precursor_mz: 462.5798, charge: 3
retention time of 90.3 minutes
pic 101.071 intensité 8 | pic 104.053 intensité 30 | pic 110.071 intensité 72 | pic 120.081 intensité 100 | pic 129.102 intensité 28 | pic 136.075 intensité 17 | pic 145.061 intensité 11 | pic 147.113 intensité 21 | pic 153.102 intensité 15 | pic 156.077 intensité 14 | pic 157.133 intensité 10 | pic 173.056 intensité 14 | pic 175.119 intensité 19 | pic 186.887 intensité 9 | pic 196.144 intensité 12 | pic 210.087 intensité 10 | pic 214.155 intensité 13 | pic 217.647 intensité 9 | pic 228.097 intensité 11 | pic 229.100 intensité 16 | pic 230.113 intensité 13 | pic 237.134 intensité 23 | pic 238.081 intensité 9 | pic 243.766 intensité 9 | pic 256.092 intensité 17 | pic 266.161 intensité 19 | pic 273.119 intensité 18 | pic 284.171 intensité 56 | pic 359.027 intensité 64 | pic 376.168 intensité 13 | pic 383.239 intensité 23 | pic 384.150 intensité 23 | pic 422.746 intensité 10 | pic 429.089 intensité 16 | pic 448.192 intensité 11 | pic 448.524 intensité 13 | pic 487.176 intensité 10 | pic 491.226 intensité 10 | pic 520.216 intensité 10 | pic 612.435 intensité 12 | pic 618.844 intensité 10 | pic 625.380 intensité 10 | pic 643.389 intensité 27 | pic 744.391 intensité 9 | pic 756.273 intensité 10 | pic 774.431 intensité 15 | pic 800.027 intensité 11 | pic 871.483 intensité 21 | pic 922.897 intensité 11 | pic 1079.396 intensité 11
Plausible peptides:
- DGTQIPMFIVHK [0.99]
Modifications: none; Theoretical neutral mass: 1384.7173 Da; Precursor error: +0.2 ppm; Bond coverage: 7 of 11; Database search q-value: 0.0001; Source protein: Prolyl endopeptidase (PREP, A0A671WEK2); Position in protein: 477-488; Organism: Sparus aurata
Fragment ions:
pic 101.071 intensité 8 = imm. Q | pic 104.053 intensité 30 = imm. M | pic 110.071 intensité 72 = imm. H | pic 120.081 intensité 100 = imm. F | pic 129.102 intensité 28 = y1-18 | pic 136.075 intensité 17 = unassigned | pic 145.061 intensité 11 = a2 | pic 147.113 intensité 21 = y1 | pic 153.102 intensité 15 = unassigned | pic 156.077 intensité 14 = unassigned | pic 157.133 intensité 10 = unassigned | pic 173.056 intensité 14 = b2 | pic 175.119 intensité 19 = unassigned | pic 186.887 intensité 9 = unassigned | pic 196.144 intensité 12 = unassigned | pic 210.087 intensité 10 = unassigned | pic 214.155 intensité 13 = unassigned | pic 217.647 intensité 9 = unassigned | pic 228.097 intensité 11 = unassigned | pic 229.100 intensité 16 = internal PM | pic 230.113 intensité 13 = internal TQ | pic 237.134 intensité 23 = internal VH | pic 238.081 intensité 9 = unassigned | pic 243.766 intensité 9 = unassigned | pic 256.092 intensité 17 = b3-18 | pic 266.161 intensité 19 = y2-18 | pic 273.119 intensité 18 = unassigned | pic 284.171 intensité 56 = y2 | pic 359.027 intensité 64 = unassigned | pic 376.168 intensité 13 = internal PMF | pic 383.239 intensité 23 = y3 | pic 384.150 intensité 23 = b4-18 | pic 422.746 intensité 10 = unassigned | pic 429.089 intensité 16 = unassigned | pic 448.192 intensité 11 = unassigned | pic 448.524 intensité 13 = unassigned | pic 487.176 intensité 10 = unassigned | pic 491.226 intensité 10 = unassigned | pic 520.216 intensité 10 = unassigned | pic 612.435 intensité 12 = unassigned | pic 618.844 intensité 10 = unassigned | pic 625.380 intensité 10 = unassigned | pic 643.389 intensité 27 = y5 | pic 744.391 intensité 9 = unassigned | pic 756.273 intensité 10 = unassigned | pic 774.431 intensité 15 = y6 | pic 800.027 intensité 11 = unassigned | pic 871.483 intensité 21 = y7 | pic 922.897 intensité 11 = unassigned | pic 1079.396 intensité 11 = unassigned

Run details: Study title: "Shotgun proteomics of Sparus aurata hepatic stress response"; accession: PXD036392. The sample was sourced from Sparus aurata. The sample: material: liver; trial: overcrowding; time: 54 days. Digestion enzyme: trypsin. Which instrument? Q Exactive.